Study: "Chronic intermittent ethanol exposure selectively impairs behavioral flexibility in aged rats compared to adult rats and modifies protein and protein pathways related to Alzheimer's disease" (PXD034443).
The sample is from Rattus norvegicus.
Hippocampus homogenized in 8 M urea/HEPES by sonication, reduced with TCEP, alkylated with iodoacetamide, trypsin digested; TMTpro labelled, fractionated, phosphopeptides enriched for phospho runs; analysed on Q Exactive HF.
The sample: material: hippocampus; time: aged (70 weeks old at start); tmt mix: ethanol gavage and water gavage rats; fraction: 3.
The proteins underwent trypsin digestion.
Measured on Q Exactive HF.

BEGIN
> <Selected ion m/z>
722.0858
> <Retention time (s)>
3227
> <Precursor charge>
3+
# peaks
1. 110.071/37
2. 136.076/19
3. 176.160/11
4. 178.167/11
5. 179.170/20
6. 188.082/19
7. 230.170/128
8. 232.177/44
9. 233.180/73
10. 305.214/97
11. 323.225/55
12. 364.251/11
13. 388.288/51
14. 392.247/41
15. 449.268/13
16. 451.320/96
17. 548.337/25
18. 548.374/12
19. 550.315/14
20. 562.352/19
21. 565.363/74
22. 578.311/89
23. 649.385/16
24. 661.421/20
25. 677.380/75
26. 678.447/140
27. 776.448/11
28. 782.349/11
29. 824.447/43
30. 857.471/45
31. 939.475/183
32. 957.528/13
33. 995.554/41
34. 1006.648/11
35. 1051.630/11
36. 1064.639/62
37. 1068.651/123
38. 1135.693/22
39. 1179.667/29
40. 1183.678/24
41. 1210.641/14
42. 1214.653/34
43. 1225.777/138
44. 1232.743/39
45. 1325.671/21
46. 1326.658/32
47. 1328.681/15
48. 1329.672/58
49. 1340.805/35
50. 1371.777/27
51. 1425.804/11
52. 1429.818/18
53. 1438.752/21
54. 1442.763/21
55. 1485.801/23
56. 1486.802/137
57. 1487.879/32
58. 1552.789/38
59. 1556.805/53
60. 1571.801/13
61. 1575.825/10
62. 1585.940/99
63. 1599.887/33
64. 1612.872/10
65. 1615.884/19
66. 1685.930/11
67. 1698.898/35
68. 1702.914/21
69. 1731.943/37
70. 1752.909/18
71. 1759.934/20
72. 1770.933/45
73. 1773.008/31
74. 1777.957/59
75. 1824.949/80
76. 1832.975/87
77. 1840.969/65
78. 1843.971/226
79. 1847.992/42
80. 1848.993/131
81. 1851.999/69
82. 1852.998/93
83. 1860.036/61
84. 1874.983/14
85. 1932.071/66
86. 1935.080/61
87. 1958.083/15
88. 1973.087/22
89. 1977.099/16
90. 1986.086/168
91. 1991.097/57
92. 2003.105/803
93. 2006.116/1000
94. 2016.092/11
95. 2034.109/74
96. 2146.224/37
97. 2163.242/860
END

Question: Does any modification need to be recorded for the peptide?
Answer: Yes. Mods: a TMTpro tag on the N-terminus, a TMTpro tag on K7 and a TMTpro tag on K11.

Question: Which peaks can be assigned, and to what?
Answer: y1 +K(+304.21) (451.320), y2 +N (565.363), y3 +L (678.447), y5 +K(+304.21)D (1225.777), y6 +D (1340.805), y7 +F (1487.879), y10 +GEV (1773.008), b1 +(+304.21)-S (392.247), b2 +G (449.268), b3 +E (578.311), b4 +V (677.380), b5 +F (824.447), b6 +D (939.475), b7 +K(+304.21) (1371.777), b8 +D (1486.802), b9 +L (1599.887), b10^2 +N (857.471), y2-17 (548.337), y3-17 (661.421), y4-17 (776.448), a1 (364.251), a3 (550.315), a4 (649.385), cleaved tag (305.214)

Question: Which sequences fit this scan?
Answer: (+304.21)-SGEVFDK(+304.21)DLNK(+304.21)
Chance of being right: 99%
Not ruled out: none

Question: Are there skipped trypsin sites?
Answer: Yes, 1: after K7.